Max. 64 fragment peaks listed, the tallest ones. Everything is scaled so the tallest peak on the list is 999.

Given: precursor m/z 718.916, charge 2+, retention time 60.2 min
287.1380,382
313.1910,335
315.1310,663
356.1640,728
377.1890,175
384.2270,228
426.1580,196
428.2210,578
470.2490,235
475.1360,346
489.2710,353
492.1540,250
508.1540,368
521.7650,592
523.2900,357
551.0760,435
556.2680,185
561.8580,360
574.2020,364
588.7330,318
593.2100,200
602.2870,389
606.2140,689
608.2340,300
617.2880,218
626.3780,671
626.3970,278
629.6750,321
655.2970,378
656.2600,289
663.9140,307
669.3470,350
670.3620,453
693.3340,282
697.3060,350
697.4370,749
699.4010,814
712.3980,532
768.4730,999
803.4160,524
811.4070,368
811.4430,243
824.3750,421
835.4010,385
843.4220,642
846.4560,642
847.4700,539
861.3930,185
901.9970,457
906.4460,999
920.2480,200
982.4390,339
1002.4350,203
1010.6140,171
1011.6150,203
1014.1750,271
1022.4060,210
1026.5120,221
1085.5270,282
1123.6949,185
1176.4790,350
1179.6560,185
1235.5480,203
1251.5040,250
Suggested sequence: GDAALQLAAPALAVR, 0.90
Modifications: none; Elemental formula: C63H109N19O19; Monoisotopic mass: 1435.8147 Da; Matched intensity: 19%; Protein match: Small ribosomal subunit protein uS10 domain-containing protein (CHLRE_24g755297v5, A0A2K3CN25); Location: 515-529; Neutral mass: 1435.817 Da; Residues whose order the peaks leave open: G1-A4, P10-R15
Peak identities: a4+ (287.1380), b4+ (315.1310), b5+ (428.2210), b6+ (556.2680), y11++ (561.8580), y6+ (626.3970), b7+ (669.3470), y7+ (697.4370), y8+ (768.4730), b9+ (811.4430)

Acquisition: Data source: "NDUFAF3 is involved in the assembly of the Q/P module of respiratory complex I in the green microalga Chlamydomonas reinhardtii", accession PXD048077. Biological source: Chlamydomonas reinhardtii. Recorded for this sample: material: purified mitochondria; extract: immunoprecipitation eluate. The sample was digested using trypsin. The mass spectrometer used for acquisition was Q Exactive.